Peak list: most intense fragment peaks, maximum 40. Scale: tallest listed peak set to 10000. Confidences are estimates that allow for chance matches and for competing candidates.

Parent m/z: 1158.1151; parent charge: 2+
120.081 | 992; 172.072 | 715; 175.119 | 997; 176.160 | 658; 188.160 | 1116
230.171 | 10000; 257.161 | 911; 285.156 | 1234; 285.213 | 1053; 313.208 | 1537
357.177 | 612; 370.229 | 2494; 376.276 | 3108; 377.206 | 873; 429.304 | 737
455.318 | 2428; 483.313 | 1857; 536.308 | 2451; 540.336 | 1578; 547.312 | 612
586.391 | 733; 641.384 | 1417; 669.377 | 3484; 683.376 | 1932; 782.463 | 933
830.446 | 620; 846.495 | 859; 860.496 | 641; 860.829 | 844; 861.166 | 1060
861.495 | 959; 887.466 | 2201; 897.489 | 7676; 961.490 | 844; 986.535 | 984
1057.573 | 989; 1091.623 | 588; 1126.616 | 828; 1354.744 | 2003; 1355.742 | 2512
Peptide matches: {"[TMT6plex]-M[Oxidation]GIGELDPSIAVGFFC[Carbamidomethyl]K[TMT6plex]": "99%"}
Chemical formula: C99[13C]8H169N21[15N]2O29S2
Calculated mass: 2314.2107 Da
From protein: Cysteine protease ATG4B (Atg4b, Q8BGE6)
Marked peaks:
m/z 120.081: imm. F
m/z 230.171: intact tag
m/z 357.177: internal-GIGE
m/z 370.229: b2-CH4SO
m/z 376.276: y1
m/z 377.206: b1
m/z 483.313: b3-CH4SO
m/z 536.308: y2
m/z 540.336: b4-CH4SO
m/z 547.312: b3
m/z 669.377: b5-CH4SO
m/z 683.376: y3
m/z 782.463: b6-CH4SO
m/z 830.446: y4
m/z 887.466: y5
m/z 897.489: b7-CH4SO
m/z 961.490: b7
m/z 986.535: y6
m/z 1057.573: y7
m/z 1354.744: y10
m/z 1355.742: y10 isotope

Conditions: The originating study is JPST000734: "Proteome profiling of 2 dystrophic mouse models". Species sampled: Mus musculus. Sample conditions: strain: C57BL/6 background; material: tibialis anterior muscle; health: mixed: healthy and Duchenne muscular dystrophy models; multiplexed genotypes: wild type, mdx, mdx52 (3 mice each); fraction: IEF fraction 32. Peptides were generated by digestion with trypsin. Acquisition details: instrument Q Exactive, fragmentation HCD.